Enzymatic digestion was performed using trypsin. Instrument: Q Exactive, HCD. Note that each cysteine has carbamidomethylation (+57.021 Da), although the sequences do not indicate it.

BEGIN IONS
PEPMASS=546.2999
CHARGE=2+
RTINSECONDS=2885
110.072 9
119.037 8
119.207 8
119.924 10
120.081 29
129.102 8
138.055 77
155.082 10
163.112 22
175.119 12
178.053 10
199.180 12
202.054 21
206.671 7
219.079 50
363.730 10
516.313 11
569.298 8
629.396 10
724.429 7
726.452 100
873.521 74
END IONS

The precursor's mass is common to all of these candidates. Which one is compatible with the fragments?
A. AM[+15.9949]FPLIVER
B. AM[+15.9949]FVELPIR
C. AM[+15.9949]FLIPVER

A - AM[+15.9949]FPLIVER.

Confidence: 99%
Fragment annotation: imm F = 120.081 | b2-CH4SO = 155.082 | y1 = 175.119 | b2 = 219.079 | y6(2+) = 363.730 | y4 = 516.313 | y5 = 629.396 | y6 = 726.452 | y7 = 873.521